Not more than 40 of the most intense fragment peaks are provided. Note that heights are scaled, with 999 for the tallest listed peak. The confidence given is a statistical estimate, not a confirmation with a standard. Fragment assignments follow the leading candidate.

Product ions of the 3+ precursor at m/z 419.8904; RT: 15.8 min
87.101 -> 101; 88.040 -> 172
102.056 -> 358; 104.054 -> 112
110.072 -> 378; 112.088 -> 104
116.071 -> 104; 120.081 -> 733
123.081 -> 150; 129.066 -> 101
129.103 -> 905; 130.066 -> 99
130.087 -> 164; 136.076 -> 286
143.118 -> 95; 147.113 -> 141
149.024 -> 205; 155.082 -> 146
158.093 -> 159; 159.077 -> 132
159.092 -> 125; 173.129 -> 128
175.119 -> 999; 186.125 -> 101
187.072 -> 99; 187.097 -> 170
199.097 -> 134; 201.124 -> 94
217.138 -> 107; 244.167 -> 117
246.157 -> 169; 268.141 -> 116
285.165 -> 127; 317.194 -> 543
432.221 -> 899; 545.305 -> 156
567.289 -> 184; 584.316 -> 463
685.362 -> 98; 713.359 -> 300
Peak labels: y1 +R = 175.119, y2 +A = 246.157, y3 +A = 317.194, y4 +D = 432.221, y5 +L = 545.305, b2 +QR = 285.165, b5 +LAD = 584.316, b6 +E = 713.359, y1-NH3 = 158.093, b2-NH3 = 268.141, b5-NH3 = 567.289, a6 = 685.362, int. AD-CO = 159.077, int. AD = 187.072, imm D = 88.040, imm E = 102.056, imm R-NH3 = 112.088
Best match: QRLADELDAAR (confident)
Calculated monoisotopic mass: 1256.6473 Da
Precursor mass error: +1.6 ppm
Protein match: Putative Outer membrane protein, OmpA/MotB family (NITMOv2_0198, A0A0K2G6R5)
Protein's organism: Nitrospira moscoviensis

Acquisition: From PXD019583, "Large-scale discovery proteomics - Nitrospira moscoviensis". The sample derives from Nitrospira moscoviensis. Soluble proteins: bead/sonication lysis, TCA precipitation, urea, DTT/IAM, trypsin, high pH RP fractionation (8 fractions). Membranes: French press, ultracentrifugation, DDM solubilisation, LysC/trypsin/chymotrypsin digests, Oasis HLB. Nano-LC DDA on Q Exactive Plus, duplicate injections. Sample conditions: strain: M-1; genome: NZ_CP011801.1; material: cells; medium: NOB mineral salts medium with nitrite; setting: membrane bioreactor, steady state; extract: membrane protein fraction (DDM solubilised). Proteins were digested with trypsin.